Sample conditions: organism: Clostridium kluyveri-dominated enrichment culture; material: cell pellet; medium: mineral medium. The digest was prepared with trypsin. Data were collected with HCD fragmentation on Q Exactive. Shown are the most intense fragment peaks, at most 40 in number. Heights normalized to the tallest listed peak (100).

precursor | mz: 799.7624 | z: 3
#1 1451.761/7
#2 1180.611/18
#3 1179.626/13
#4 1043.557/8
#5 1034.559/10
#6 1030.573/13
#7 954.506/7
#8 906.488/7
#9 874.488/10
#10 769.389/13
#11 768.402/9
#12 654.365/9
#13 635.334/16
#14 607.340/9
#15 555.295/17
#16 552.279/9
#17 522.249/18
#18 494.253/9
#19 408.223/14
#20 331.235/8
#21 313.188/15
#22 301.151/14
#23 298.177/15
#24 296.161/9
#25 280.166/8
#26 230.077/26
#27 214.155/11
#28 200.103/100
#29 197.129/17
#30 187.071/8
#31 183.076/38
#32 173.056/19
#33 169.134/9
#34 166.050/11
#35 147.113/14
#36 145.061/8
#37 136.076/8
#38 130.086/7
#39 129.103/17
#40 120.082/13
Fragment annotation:
- 147.113: y1
- 408.223: y4
- 555.295: y5
- 654.365: y6
- 768.402: y7
- 954.506: y9
- 1179.626: y11
- 200.103: b2
- 313.188: b3
- 129.103: y1-H2O
- 130.086: y1-NH3
- 183.076: b2-NH3
- 296.161: b3-NH3
- 494.253: b10-NH3++
- 1043.557: b21-H2O++
- 169.134: PV-CO internal
- 197.129: PV internal
- 301.151: SVN internal
- 522.249: PVMGH internal
- 635.334: PVMGHI internal
- 120.082: F immonium
ID: AQIPVMGHIGLTPQSVNVFGGFK
Conf.: high, 90%
Could also be: none
Chemical formula: C110H173N29O29S
Calculated monoisotopic mass: 2396.2675 Da
Error: -0.9 ppm
Matched intensity: 63%
Bonds covered: 9 of 22
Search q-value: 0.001
Residues the ladder does not order: A1-Q2, P4-T12, P13-Q14, S15-V16, G20-F22